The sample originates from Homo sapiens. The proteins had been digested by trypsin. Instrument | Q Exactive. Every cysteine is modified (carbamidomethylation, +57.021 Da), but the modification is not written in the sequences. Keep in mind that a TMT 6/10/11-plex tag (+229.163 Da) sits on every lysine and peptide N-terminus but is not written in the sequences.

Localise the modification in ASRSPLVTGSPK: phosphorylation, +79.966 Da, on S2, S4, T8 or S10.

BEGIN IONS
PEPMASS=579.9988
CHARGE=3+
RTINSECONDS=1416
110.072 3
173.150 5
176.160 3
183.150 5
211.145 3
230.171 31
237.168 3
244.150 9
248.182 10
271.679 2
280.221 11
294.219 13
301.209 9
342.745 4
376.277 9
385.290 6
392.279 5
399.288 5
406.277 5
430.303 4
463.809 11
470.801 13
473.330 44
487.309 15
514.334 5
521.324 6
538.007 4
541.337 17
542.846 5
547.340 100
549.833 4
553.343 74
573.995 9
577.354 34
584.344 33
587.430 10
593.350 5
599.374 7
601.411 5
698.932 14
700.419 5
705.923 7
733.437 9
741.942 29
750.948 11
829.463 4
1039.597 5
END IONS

Position of the modification: S10. Written out: ASRSPLVTGS[Phospho]PK. b8++ at 521.324 and b9++ at 549.833 will fit S10 but will not fit T8. The site that agrees with b7++ at 470.801, b8++ at 521.324 and b9++ at 549.833 is S10 and not S4. Putting the modification on S10 matches b7++ at 470.801, b8++ at 521.324 and b9++ at 549.833; putting it on S2 does not.

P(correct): 98%
Ion assignments:
m/z 376.277: y1
m/z 473.330: y2
m/z 237.168: y2++
m/z 301.209: b1
m/z 470.801: b7++
m/z 521.324: b8++
m/z 549.833: b9++
m/z 271.679: y3-H3PO4++
m/z 599.374: y4-H3PO4
m/z 700.419: y5-H3PO4
m/z 584.344: b10-H3PO4++
m/z 547.340: precursor-H3PO4+++
m/z 573.995: precursor-H2O+++
m/z 230.171: cleaved tag